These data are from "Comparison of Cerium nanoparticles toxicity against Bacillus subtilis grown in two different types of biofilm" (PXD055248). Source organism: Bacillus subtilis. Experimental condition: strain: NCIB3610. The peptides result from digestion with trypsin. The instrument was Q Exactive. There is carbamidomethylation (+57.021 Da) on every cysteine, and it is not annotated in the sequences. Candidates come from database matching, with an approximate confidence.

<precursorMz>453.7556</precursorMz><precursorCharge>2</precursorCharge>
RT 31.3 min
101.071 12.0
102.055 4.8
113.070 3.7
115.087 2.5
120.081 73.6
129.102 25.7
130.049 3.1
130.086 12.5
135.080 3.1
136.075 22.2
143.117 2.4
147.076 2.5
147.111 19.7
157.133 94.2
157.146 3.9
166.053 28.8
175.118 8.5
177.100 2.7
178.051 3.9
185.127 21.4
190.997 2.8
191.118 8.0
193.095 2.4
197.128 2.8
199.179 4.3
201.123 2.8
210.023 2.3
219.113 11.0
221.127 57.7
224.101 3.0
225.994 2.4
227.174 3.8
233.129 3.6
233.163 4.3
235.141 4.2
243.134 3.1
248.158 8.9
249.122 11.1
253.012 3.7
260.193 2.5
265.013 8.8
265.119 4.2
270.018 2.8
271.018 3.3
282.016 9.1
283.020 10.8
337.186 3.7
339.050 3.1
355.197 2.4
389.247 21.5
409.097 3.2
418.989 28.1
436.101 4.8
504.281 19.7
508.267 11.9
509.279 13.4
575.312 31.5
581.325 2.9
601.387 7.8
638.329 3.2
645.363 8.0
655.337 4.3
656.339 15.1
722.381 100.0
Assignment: AIFADTLR (confidence 0.95)
Modifications: none | Formula: C41H67N11O12 | Calculated mass: 905.4971 Da | Backbone bonds with an ion: 5 of 7 | From protein: Putative cysteine desulfurase IscS 1 (iscS1, O34599) | Position in protein: 269-276 | Protein's organism: Bacillus subtilis | Neutral mass: 905.497 Da | Order not fixed by the main ion series: A1-I2, T6-L7
Peak labels:
120.08  immonium F
157.13  a2
175.12  y1
185.13  b2
191.12  internal FA-CO
219.11  internal FA
389.25  y3
504.28  y4
575.31  y5
722.38  y6